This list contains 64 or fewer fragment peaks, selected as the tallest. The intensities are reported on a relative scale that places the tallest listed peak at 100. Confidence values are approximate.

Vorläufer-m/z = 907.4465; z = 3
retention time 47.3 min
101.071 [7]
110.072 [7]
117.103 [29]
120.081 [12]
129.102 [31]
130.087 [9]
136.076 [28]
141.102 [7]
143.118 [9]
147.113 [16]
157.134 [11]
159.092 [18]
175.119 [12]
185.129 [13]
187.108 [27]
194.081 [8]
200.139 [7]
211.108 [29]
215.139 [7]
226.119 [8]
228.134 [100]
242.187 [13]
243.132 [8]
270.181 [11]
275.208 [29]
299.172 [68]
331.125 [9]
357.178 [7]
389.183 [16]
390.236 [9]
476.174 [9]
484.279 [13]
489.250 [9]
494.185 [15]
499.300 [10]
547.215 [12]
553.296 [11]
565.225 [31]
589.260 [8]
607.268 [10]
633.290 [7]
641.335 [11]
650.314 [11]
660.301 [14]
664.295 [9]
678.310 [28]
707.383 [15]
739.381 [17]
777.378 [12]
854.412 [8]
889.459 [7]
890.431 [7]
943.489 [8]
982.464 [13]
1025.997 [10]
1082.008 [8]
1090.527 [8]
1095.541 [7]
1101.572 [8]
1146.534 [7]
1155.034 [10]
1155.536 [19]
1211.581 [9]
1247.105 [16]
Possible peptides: {"VQALEEANNDLENK[Carbamidomethyl]IQDWYDKK": "speculative, 30%", "VQALEEANNDLE[Carbamidomethyl]NKIQDWYDKK": "speculative, 25%", "VQALEEANND[Carbamidomethyl]LENKIQDWYDKK": "speculative, 15%"}
The site of the modification is ambiguous.
Explained peaks (top candidate): 101.071 is immonium Q; 129.102 is y1-H2O; 130.087 is y1-NH3; 136.076 is immonium Y; 147.113 is y1; 157.134 is AL-CO internal; 159.092 is immonium W; 185.129 is AL internal; 187.108 is y3-NH3^2; 200.139 is a2; 211.108 is b2-NH3; 215.139 is LE-CO internal; 228.134 is b2; 243.132 is LE internal; 275.208 is y2; 299.172 is b3; 357.178 is LEN internal; 390.236 is y3; 553.296 is y4; 739.381 is y5; 854.412 is y6; 982.464 is y7; 1025.997 is y16^2; 1082.008 is y17-NH3^2; 1090.527 is y17^2; 1095.541 is y8; 1146.534 is y18-NH3^2; 1155.034 is y18^2; 1155.536 is y18^2 isotope; 1211.581 is y19^2; 1247.105 is y20^2

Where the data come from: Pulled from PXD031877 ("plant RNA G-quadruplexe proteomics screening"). Sample species: Arabidopsis thaliana. Conditions of this sample: material: 7-day-old seedling lysate. Protease for the digest: trypsin. Note that the instrument was Q Exactive HF-X.